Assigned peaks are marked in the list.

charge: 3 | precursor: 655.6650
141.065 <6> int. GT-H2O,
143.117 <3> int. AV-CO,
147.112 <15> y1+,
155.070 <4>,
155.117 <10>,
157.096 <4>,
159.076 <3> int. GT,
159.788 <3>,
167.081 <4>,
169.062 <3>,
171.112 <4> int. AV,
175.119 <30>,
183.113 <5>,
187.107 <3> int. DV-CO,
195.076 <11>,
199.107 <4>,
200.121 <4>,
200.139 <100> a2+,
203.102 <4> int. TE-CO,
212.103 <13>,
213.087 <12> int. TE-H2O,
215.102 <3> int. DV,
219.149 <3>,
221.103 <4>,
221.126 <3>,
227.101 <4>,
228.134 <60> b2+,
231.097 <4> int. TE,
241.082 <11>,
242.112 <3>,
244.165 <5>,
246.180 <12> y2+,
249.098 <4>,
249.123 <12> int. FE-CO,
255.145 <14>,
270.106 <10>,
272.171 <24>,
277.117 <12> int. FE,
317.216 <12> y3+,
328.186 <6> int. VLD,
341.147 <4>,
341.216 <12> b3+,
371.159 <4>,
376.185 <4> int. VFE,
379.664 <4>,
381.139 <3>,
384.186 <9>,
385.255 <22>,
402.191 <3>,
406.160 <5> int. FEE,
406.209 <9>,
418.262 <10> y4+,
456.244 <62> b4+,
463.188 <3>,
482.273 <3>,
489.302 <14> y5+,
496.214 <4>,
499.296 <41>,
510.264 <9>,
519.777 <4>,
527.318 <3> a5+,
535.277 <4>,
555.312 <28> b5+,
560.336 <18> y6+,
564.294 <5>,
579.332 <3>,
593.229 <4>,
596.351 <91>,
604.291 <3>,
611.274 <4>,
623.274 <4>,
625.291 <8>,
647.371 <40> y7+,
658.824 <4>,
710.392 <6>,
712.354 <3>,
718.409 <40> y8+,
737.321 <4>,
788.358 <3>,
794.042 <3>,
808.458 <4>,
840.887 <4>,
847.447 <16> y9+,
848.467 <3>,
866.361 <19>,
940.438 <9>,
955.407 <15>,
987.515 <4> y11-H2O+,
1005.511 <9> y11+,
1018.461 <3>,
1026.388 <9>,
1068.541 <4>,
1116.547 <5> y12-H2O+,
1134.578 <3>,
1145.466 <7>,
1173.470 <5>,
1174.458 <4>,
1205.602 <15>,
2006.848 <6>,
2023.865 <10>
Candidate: (+57.02)-AVLDVFEEGTEASAATAVK (0.75); alternatively none of these (0.25)
Neutral mass: 1963.973 Da

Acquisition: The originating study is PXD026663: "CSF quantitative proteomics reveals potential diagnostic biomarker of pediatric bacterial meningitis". The specimen is from Homo sapiens. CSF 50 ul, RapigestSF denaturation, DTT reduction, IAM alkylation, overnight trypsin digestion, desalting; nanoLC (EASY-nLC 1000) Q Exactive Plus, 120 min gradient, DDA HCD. Conditions of this sample: material: cerebrospinal fluid. The proteins were cleaved with trypsin. Multiply charged fragments may be listed at their singly charged m/z, since the data were charge-deconvoluted.